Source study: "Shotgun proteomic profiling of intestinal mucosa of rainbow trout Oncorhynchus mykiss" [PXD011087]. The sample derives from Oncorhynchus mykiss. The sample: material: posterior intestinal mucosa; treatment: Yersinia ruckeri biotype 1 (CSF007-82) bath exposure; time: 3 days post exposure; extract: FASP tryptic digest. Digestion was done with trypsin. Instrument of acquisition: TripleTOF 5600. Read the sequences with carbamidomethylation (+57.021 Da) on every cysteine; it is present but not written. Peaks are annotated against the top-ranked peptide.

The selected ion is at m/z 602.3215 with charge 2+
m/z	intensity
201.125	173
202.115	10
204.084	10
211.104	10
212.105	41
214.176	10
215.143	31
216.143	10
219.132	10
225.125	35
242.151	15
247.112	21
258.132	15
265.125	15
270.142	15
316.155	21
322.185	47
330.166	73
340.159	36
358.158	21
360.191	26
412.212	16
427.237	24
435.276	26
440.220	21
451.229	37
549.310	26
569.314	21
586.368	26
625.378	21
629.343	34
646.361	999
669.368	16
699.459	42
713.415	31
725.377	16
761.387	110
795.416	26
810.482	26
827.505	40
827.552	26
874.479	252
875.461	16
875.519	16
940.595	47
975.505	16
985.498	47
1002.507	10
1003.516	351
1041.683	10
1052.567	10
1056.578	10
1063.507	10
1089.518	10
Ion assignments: y5+ (646.36); y8+ (1003.52); y7+ (874.48); b2+ (201.13); y6+ (761.39); b3+ (330.17); y2+ (322.19); y8-H2O+ (985.50); y5-NH3+ (629.34); y3+ (435.28); y4+ (549.31); int(ELD) (358.16)
Best match: SLELDPNLFR (high, 99%)
Mods: none | Share of listed intensity explained: 71% | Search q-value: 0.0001 | Order not fixed by the main ion series: S1-L2, F9-R10